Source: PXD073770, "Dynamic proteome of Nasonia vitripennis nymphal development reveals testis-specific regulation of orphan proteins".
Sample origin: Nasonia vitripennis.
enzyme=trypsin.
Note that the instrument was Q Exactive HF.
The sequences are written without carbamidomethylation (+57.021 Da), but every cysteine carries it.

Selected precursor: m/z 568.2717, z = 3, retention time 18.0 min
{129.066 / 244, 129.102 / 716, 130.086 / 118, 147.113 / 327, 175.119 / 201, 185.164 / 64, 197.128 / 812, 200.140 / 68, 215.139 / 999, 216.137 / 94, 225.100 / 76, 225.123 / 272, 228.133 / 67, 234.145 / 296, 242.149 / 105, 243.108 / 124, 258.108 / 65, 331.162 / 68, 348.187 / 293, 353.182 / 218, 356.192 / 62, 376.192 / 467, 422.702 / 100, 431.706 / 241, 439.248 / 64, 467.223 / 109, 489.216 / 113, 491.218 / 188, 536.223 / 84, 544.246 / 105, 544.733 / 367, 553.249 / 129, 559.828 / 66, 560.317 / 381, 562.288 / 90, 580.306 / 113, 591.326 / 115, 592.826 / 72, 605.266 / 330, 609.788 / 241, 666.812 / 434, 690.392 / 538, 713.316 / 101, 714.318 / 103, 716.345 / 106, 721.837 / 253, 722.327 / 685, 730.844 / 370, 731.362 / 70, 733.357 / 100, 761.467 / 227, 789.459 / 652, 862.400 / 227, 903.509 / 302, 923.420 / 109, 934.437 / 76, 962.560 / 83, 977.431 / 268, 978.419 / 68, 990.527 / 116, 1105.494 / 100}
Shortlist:
1. EIQNLQDEKNDGGSR [near certain, 99%]
Modifications: none
Molecular formula: C67H111N23O29
Share of listed intensity explained: 52%
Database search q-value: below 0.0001
Species: Nasonia vitripennis
Annotation:
{129.066 / 244 = unassigned, 129.102 / 716 = unassigned, 130.086 / 118 = unassigned, 147.113 / 327 = unassigned, 175.119 / 201 = y1, 185.164 / 64 = unassigned, 197.128 / 812 = unassigned, 200.140 / 68 = internal NL-CO, 215.139 / 999 = a2, 216.137 / 94 = unassigned, 225.100 / 76 = unassigned, 225.123 / 272 = b2-H2O, 228.133 / 67 = internal NL, 234.145 / 296 = unassigned, 242.149 / 105 = internal IQ, 243.108 / 124 = internal QN, 258.108 / 65 = unassigned, 331.162 / 68 = unassigned, 348.187 / 293 = unassigned, 353.182 / 218 = b3-H2O, 356.192 / 62 = internal IQN, 376.192 / 467 = y4, 422.702 / 100 = y8-H2O++, 431.706 / 241 = y8++, 439.248 / 64 = unassigned, 467.223 / 109 = b4-H2O, 489.216 / 113 = y9++, 491.218 / 188 = y5, 536.223 / 84 = unassigned, 544.246 / 105 = y10-H2O++, 544.733 / 367 = y10-NH3++, 553.249 / 129 = y10++, 559.828 / 66 = unassigned, 560.317 / 381 = unassigned, 562.288 / 90 = unassigned, 580.306 / 113 = b5-H2O, 591.326 / 115 = unassigned, 592.826 / 72 = unassigned, 605.266 / 330 = y6, 609.788 / 241 = y11++, 666.812 / 434 = y12++, 690.392 / 538 = unassigned, 713.316 / 101 = unassigned, 714.318 / 103 = unassigned, 716.345 / 106 = y7-NH3, 721.837 / 253 = y13-H2O++, 722.327 / 685 = y13-NH3++, 730.844 / 370 = y13++, 731.362 / 70 = unassigned, 733.357 / 100 = y7, 761.467 / 227 = unassigned, 789.459 / 652 = unassigned, 862.400 / 227 = y8, 903.509 / 302 = unassigned, 923.420 / 109 = unassigned, 934.437 / 76 = unassigned, 962.560 / 83 = unassigned, 977.431 / 268 = y9, 978.419 / 68 = unassigned, 990.527 / 116 = unassigned, 1105.494 / 100 = y10}